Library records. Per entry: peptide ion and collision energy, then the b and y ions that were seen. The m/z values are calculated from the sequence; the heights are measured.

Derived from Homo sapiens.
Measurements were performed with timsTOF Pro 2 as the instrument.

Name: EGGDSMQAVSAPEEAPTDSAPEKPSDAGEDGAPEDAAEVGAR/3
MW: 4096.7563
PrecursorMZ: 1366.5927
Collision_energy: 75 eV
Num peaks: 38
303.1775 59 y3
337.1850 35 y7^2+
359.1198 23 b4
402.2459 35 y4
446.1518 51 b5
531.2885 41 y5
543.2647 30 y11^2+
577.1923 70 b6
602.3256 35 y6
673.3628 100 y7
705.2509 35 b7
776.2880 59 b8
788.3897 38 y8
875.3564 65 b9
917.4323 26 y9
962.3884 19 b10
1014.4850 38 y10
1033.4255 73 b11
1084.4906 51 y22^2+
1085.5222 31 y11
1120.0092 27 y23^2+
1142.5437 38 y12
1163.5251 43 y24^2+
1292.5532 32 b26^2+
1320.0889 19 y27^2+
1386.6132 16 y14
1443.6346 24 y15
1484.6499 54 y30^2+
1514.6718 11 y16
1533.1764 34 y31^2+
1542.6466 72 b32^2+
1568.6949 30 y32^2+
1612.2109 27 y33^2+
1629.6987 15 y17
1661.7451 22 y34^2+
1697.2637 38 y35^2+
1761.2930 22 y36^2+
1813.7834 32 y19

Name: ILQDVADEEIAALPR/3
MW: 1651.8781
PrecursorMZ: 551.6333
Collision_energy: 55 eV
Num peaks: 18
175.1190 19 y1
193.1315 30 y3^2+
227.1754 14 b2
272.1717 19 y2
385.2320 18 y7^2+
385.2558 21 y3
456.2929 78 y4
470.2609 18 b4
527.3300 100 y5
569.3293 22 b5
640.4141 32 y6
755.3934 18 b7
769.4567 6 y7
898.4993 19 y8
1013.5262 18 y9
1084.5634 13 y10
1183.6317 24 y11
1298.6587 10 y12

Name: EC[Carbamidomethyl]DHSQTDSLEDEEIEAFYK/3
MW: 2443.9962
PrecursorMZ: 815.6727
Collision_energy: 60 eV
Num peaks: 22
310.1761 99 y2
457.2445 80 y3
487.1694 11 b8^2+
528.2817 60 y4
530.6854 49 b9^2+
542.1664 85 b4
587.2275 75 b10^2+
629.1984 56 b5
657.3243 64 y5
757.2570 66 b6
770.4083 55 y6
773.7836 80 b13^2+
858.3047 10 b7
899.4509 100 y7
1028.4935 69 y8
1060.3636 56 b9
1078.4688 61 y18^2+
1143.5205 52 y9
1173.4478 23 b10
1272.5630 48 y10
1302.4902 26 b11
1385.6471 10 y11

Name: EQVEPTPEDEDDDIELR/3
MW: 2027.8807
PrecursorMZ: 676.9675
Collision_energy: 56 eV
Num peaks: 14
258.1085 64 b2
288.2030 76 y2
417.2456 55 y3
486.2195 75 b4
530.3297 63 y4
583.2722 53 b5
645.3566 66 y5
673.2913 62 y11^2+
760.3835 48 y6
875.4105 62 y7
910.4153 50 b8
1004.4531 100 y8
1119.4800 40 y9
1248.5226 35 y10

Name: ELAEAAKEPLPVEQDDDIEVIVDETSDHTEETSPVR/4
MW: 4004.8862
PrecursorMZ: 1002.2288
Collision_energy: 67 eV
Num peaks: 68
243.1339 68 b2
280.1635 24 y5^2+
314.1711 40 b3
371.2401 93 y3
409.2061 26 y7^2+
443.2137 26 b4
458.2722 38 y4
470.2427 24 b9^2+
514.2507 40 b5
526.7848 33 b10^2+
528.2595 23 y9^2+
559.3198 37 y5
575.3112 65 b11^2+
585.2878 49 b6
585.7729 27 y10^2+
624.8453 20 b12^2+
629.2889 50 y11^2+
679.8127 26 y12^2+
688.3624 66 y6
689.3666 31 b13^2+
713.3828 38 b7
744.3340 69 y13^2+
753.3959 13 b14^2+
801.8475 27 y14^2+
810.9094 23 b15^2+
817.4050 77 y7
842.4254 100 b8
851.3818 79 y15^2+
868.4229 13 b16^2+
907.9238 52 y16^2+
918.4527 45 y8
925.9363 17 b17^2+
939.4782 40 b9
957.4580 58 y17^2+
982.4784 13 b18^2+
1021.9793 70 y18^2+
1046.9996 21 b19^2+
1052.5623 94 b10
1055.5116 44 y9
1078.5214 27 y19^2+
1096.5339 29 b20^2+
1136.0348 32 y20^2+
1149.6150 7 b11
1170.5386 15 y10
1193.5482 26 y21^2+
1248.6835 22 b12
1251.0618 75 y22^2+
1257.5706 18 y11
1315.0911 43 y23^2+
1324.6449 7 b24^2+
1358.6183 31 y12
1377.7261 19 b13
1379.6123 33 y24^2+
1418.6847 3 b26^2+
1429.1465 43 y25^2+
1476.1982 8 b27^2+
1477.6729 15 y26^2+
1487.6609 17 y13
1505.7845 14 b14
1582.7413 14 y28^2+
1602.6877 29 y14
1620.8115 22 b15
1647.2626 11 y29^2+
1701.7562 11 y15
1814.8403 7 y16
1818.3340 3 b33^2+
1850.8655 7 b17
1913.9087 18 y17

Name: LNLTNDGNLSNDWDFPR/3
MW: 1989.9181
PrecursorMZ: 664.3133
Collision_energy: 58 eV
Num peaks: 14
272.1717 28 y2
341.2183 47 b3
419.2401 50 y3
442.2660 48 b4
534.2671 100 y4
720.3464 30 y5
728.3574 37 b7
835.3734 35 y6
842.4003 9 b8
949.4163 45 y7
1036.4482 21 y8
1149.5323 58 y9
1263.5753 20 y10
1435.6237 20 y12

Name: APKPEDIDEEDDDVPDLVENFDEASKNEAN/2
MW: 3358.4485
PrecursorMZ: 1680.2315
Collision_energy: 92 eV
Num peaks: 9
523.2875 79 b5
575.2784 42 y5
638.3144 32 b6
733.3475 87 y7
866.4254 79 b8
1238.5284 100 y11
1239.5376 54 b11
1568.6599 32 b14
1665.7126 50 b15